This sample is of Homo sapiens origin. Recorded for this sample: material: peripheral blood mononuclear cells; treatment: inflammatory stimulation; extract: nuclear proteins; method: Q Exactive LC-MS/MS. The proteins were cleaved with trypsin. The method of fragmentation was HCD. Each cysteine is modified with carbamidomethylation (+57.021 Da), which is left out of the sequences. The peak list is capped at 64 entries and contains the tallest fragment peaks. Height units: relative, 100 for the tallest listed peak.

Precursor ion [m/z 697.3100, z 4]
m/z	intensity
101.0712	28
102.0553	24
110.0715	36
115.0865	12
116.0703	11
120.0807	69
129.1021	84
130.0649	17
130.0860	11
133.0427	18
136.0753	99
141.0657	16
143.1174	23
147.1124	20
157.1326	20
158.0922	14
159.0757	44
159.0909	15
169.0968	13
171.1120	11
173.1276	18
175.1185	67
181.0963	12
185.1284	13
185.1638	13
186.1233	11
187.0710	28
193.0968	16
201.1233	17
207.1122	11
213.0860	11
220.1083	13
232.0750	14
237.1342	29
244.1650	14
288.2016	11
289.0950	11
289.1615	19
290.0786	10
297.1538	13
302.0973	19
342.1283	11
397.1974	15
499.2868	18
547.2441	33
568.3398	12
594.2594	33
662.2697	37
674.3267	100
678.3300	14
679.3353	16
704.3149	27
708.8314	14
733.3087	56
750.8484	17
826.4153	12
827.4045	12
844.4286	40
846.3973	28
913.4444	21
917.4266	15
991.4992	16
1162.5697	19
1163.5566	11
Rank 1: VHNQDPKDWPAQYCEALADEENR with an M+1 precursor
ID confidence: moderate
Also possible: VHNQDPKDWPAQ[+0.9840]YCEALADEENR (very low)
Protein: Non-structural maintenance of chromosomes element 3 homolog (NSMCE3, Q96MG7); Protein positions: 270-292; Organism: Homo sapiens; Measured neutral mass: 2785.211 Da (M+1 peak)
Identified fragments, assuming the first: 101.0712 immonium Q; 102.0553 immonium E; 110.0715 immonium H; 133.0427 immonium C(cam); 136.0753 immonium Y; 158.0922 y(1)-NH3; 159.0909 immonium W; 175.1185 y(1); 237.1342 b(2); 289.1615 y(2); 297.1538 internal-PAQ; 547.2441 y(4); 594.2594 b(5); 662.2697 y(5); 708.8314 b(12)²⁺; 733.3087 y(6); 846.3973 y(7); 917.4266 y(8)